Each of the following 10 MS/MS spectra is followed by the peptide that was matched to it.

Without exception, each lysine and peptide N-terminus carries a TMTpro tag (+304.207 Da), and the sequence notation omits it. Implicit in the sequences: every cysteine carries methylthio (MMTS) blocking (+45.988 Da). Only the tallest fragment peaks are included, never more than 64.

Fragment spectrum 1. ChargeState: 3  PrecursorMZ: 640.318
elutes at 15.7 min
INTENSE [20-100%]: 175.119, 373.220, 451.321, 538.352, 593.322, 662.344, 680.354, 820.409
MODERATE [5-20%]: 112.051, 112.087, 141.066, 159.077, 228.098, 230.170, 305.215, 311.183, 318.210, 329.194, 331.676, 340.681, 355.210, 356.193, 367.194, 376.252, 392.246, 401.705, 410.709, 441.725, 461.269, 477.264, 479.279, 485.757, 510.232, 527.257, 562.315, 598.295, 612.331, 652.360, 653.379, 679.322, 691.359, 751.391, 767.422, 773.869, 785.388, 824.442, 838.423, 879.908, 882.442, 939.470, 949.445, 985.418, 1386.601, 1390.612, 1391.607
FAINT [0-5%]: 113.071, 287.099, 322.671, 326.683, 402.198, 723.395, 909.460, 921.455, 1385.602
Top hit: AADEEEAPGTRDPTR (firm, 99%)
Elemental formula: C72[13C]7H128N22[15N]2O31; Theoretical neutral mass: 1917.9353 Da; Protein match: Exosome complex component MTR3 (EXOSC6, Q5RKV6); Neutral mass: 1917.932 Da
Peak identities: [(112.087, "R-NH3 immonium"), (175.119, "y1"), (305.215, "whole tag"), (355.210, "y3-H2O"), (356.193, "y3-NH3"), (373.220, "y3"), (376.252, "b1"), (441.725, "y8-NH3++"), (485.757, "y9++"), (527.257, "internal PGTRD"), (562.315, "b3"), (679.322, "y12++"), (691.359, "b4"), (773.869, "b12++"), (785.388, "y7-NH3"), (820.409, "b5"), (882.442, "y8-NH3"), (921.455, "a6"), (949.445, "b6")]

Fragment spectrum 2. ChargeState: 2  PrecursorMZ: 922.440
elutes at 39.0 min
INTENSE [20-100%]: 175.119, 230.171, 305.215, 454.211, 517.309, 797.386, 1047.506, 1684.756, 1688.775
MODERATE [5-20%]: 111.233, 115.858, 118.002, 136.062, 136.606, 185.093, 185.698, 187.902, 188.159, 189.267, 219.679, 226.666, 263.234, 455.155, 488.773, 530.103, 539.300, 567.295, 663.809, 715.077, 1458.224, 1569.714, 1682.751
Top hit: CLTEPSSGSDAASIR (good, 90%)
Elemental formula: C68[13C]7H127N19[15N]2O28S2; Theoretical neutral mass: 1842.8776 Da; Protein match: Very long-chain specific acyl-CoA dehydrogenase, mitochondrial (ACADVL, P49748); Neutral mass: 1842.865 Da
Peak identities: [(175.119, "y1"), (185.093, "internal PS"), (305.215, "whole tag"), (454.211, "b1"), (517.309, "y5"), (539.300, "a2"), (567.295, "b2"), (797.386, "b4"), (1047.506, "y11")]

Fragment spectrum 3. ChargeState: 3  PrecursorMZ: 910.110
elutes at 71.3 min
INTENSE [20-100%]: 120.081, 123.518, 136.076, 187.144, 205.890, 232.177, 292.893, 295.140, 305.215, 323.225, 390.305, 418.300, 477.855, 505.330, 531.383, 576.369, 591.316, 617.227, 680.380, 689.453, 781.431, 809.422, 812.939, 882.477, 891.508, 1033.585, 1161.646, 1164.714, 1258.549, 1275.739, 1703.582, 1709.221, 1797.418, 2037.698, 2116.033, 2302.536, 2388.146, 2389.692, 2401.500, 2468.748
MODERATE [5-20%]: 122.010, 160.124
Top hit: TVAISDAAQLPHDYCTTPGGTLF (good, 90%)
Elemental formula: C114[13C]7H187N27[15N]2O38S2; Theoretical neutral mass: 2727.3209 Da; Protein match: Eukaryotic translation initiation factor 4E-binding protein 2 (EIF4EBP2, Q13542); Neutral mass: 2727.308 Da
Peak identities: [(120.081, "F immonium"), (136.076, "Y immonium"), (305.215, "whole tag"), (505.330, "b2"), (576.369, "b3"), (591.316, "y6"), (689.453, "b4"), (891.508, "b6"), (1033.585, "b8"), (1161.646, "b9")]

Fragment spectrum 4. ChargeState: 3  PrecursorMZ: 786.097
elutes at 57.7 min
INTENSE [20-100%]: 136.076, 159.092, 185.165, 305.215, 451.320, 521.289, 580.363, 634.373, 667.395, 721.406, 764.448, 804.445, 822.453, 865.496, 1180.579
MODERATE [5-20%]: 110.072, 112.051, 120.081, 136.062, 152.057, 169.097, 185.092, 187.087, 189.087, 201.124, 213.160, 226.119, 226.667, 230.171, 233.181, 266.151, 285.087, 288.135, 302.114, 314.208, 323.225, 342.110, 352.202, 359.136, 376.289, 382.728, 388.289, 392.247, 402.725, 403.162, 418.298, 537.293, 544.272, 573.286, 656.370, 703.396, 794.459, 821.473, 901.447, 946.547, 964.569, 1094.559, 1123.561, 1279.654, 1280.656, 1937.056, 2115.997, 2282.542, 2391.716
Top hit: SEISTWDGVIVTPSEK (firm, 99%)
Elemental formula: C93[13C]14H172N20[15N]4O34; Theoretical neutral mass: 2355.2819 Da; Protein match: Interleukin enhancer-binding factor 2 (ILF2, Q12905); Neutral mass: 2355.269 Da
Peak identities: [(159.092, "W immonium"), (185.092, "internal PS"), (185.165, "internal VI-CO"), (189.087, "internal ST"), (201.124, "internal IS"), (213.160, "internal VI"), (288.135, "internal TW"), (302.114, "internal WD"), (305.215, "whole tag"), (314.208, "internal IVT"), (359.136, "internal WDG"), (382.728, "y4++"), (392.247, "b1"), (403.162, "internal TWD"), (451.320, "y1"), (521.289, "b2"), (580.363, "y2"), (634.373, "b3"), (667.395, "y3"), (703.396, "b4-H2O"), (721.406, "b4"), (764.448, "y4"), (794.459, "a5"), (804.445, "b5-H2O"), (822.453, "b5"), (865.496, "y5"), (946.547, "y6-H2O"), (964.569, "y6"), (1123.561, "b7"), (1180.579, "b8"), (1279.654, "b9"), (1280.656, "b9 13C")]

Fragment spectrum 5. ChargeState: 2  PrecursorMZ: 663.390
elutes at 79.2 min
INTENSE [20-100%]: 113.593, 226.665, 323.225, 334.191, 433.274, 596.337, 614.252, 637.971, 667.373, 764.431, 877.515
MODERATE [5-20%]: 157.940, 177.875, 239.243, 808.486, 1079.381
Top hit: QYAPLLAVF (firm, 99%)
Elemental formula: C59[13C]7H101N11[15N]2O15; Theoretical neutral mass: 1324.7716 Da; Protein match: eIF5-mimic protein 1 (BZW2, Q9Y6E2); Neutral mass: 1324.765 Da
Peak identities: [(433.274, "b1"), (596.337, "b2"), (667.373, "b3"), (764.431, "b4"), (877.515, "b5")]

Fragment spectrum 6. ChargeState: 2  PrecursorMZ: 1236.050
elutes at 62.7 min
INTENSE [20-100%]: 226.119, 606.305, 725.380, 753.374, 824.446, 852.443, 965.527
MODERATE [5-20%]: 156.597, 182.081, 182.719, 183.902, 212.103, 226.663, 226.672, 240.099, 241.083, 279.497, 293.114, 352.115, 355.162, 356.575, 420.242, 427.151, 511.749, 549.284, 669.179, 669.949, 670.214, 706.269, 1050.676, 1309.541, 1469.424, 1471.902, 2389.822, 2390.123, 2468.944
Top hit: DEGFVIPDEGGPQEEQEEY (good, 90%)
Elemental formula: C101[13C]7H156N22[15N]2O42; Theoretical neutral mass: 2470.0984 Da; Protein match: Microtubule-associated protein RP/EB family member 1 (MAPRE1, Q15691); Neutral mass: 2470.085 Da
Peak identities: [(182.081, "y1"), (212.103, "internal GGP"), (226.119, "internal PQ"), (293.114, "y2-H2O"), (355.162, "internal PQE"), (420.242, "b1"), (549.284, "b2"), (606.305, "b3"), (725.380, "a4"), (753.374, "b4"), (824.446, "a5"), (852.443, "b5"), (965.527, "b6")]

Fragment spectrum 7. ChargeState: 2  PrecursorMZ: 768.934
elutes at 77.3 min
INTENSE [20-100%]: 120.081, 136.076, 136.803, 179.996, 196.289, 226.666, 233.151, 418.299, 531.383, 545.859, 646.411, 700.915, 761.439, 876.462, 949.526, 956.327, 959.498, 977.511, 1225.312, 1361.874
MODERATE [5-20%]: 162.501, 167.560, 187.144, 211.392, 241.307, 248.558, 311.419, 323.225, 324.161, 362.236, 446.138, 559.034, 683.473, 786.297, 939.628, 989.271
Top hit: ILDDDTIITTL (firm, 99%)
Elemental formula: C62[13C]7H118N12[15N]2O24; Theoretical neutral mass: 1535.8619 Da; Protein match: Cytoplasmic dynein 1 heavy chain 1 (DYNC1H1, Q14204); Neutral mass: 1535.853 Da
Peak identities: [(233.151, "y2"), (418.299, "b1"), (531.383, "b2"), (646.411, "b3"), (761.439, "b4"), (876.462, "b5"), (959.498, "b6-H2O"), (977.511, "b6")]

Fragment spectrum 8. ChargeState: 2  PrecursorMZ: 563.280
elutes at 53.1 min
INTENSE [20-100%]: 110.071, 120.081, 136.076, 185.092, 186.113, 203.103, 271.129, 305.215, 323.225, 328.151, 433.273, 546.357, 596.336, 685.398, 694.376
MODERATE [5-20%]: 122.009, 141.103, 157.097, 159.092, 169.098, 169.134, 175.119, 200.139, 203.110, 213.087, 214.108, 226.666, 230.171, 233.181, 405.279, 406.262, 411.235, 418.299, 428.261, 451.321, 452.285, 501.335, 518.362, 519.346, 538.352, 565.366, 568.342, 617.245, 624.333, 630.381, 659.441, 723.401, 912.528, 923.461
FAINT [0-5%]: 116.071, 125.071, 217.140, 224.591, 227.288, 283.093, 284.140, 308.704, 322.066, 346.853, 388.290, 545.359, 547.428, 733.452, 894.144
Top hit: QLICDPS (good, 85%); alternatively anything else (speculative, 15%)
Elemental formula: C41[13C]7H81N9[15N]2O15S2; Theoretical neutral mass: 1124.5531 Da; Neutral mass: 1124.545 Da
Peak identities: [(185.092, "y2-H2O"), (203.103, "y2"), (305.215, "whole tag"), (405.279, "a1"), (433.273, "b1"), (518.362, "a2"), (546.357, "b2"), (659.441, "b3"), (923.461, "b5")]

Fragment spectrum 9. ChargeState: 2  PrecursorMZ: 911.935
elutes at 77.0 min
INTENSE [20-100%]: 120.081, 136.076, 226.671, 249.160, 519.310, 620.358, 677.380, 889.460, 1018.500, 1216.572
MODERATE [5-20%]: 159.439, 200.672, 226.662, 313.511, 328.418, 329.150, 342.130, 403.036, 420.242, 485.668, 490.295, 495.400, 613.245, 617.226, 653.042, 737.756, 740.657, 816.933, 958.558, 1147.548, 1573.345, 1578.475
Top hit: DVTGPDEESFLYF (firm, 99%)
Elemental formula: C78[13C]7H120N14[15N]2O28; Theoretical neutral mass: 1821.8634 Da; Protein match: Gamma-glutamylcyclotransferase (GGCT, O75223); Neutral mass: 1821.855 Da
Peak identities: [(120.081, "F immonium"), (136.076, "Y immonium"), (329.150, "y2"), (342.130, "internal PDE"), (420.242, "b1"), (519.310, "b2"), (620.358, "b3"), (677.380, "b4"), (889.460, "b6"), (1018.500, "b7"), (1147.548, "b8"), (1216.572, "b9-H2O")]

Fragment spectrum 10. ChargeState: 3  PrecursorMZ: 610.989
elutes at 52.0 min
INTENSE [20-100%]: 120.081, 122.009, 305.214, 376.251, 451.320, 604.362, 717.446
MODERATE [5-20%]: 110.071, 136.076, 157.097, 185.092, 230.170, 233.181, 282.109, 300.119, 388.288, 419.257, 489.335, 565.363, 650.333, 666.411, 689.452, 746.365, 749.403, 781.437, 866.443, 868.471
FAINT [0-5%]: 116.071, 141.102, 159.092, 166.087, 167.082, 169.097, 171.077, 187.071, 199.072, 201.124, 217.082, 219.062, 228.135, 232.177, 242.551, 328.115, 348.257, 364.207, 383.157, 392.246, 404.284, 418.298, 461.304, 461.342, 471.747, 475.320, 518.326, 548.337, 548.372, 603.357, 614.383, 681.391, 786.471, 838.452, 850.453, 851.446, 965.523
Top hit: ALDLCPSDTNK (firm, 99%)
Elemental formula: C65[13C]14H133N15[15N]4O25S2; Theoretical neutral mass: 1829.9513 Da; Protein match: Pre-mRNA-processing factor 19 (PRPF19, Q9UMS4); Neutral mass: 1829.945 Da
Peak identities: [(157.097, "internal PS-CO"), (167.082, "internal PS-H2O"), (185.092, "internal PS"), (199.072, "internal DT-H2O"), (217.082, "internal DT"), (282.109, "internal PSD-H2O"), (300.119, "internal PSD"), (305.214, "whole tag"), (348.257, "a1"), (376.251, "b1"), (451.320, "y1"), (461.342, "a2"), (489.335, "b2"), (548.337, "y2-NH3"), (565.363, "y2"), (604.362, "b3"), (666.411, "y3"), (689.452, "a4"), (717.446, "b4"), (781.437, "y4"), (838.452, "a5"), (850.453, "y5-H2O"), (851.446, "y5-NH3"), (866.443, "b5"), (868.471, "y5"), (965.523, "y6")]

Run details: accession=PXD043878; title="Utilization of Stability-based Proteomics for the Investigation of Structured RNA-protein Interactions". The biological source of the sample is Homo sapiens. Sample details: strain: LNCaP; material: nuclear lysate. Digestion protease: trypsin. The measurements used Orbitrap Exploris 480 as the mass spectrometer and HCD for fragmentation.